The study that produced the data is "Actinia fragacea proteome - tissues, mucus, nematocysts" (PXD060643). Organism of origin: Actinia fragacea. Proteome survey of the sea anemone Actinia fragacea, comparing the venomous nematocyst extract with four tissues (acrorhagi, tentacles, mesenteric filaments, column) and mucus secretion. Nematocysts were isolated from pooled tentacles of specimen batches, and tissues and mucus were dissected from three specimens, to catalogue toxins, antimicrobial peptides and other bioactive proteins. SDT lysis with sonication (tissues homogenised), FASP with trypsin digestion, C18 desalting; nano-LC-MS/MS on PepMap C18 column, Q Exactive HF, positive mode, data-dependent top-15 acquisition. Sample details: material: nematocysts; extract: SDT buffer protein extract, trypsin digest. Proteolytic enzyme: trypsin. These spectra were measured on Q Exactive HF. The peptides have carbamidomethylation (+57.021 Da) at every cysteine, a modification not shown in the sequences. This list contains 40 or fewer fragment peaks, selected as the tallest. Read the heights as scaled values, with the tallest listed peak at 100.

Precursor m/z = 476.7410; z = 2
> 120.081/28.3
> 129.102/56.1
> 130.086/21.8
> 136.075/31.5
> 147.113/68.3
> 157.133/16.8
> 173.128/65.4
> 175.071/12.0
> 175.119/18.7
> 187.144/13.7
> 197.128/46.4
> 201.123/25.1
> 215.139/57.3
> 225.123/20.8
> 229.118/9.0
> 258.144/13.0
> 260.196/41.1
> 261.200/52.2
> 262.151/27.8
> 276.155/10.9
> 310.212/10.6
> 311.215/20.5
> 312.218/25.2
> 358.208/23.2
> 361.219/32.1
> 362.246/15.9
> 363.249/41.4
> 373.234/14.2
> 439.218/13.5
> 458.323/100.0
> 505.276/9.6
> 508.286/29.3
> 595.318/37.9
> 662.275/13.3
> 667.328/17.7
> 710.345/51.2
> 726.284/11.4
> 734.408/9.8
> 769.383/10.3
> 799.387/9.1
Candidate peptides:
* ELDSFVSR (confidence 99%)
Modifications: none
Calculated mass: 951.4662 Da
Share of listed intensity explained: 27%
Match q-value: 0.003
Protein match: Uncharacterized protein LOC116289639 (LOC116289639, A0A6P8HA47)
Location: 586-593
What each peak is: immonium F 120.081, y1 175.119, a2 215.139, b2-H2O 225.123, y2 262.151, y3 361.219, y4 508.286, y5 595.318, y6 710.345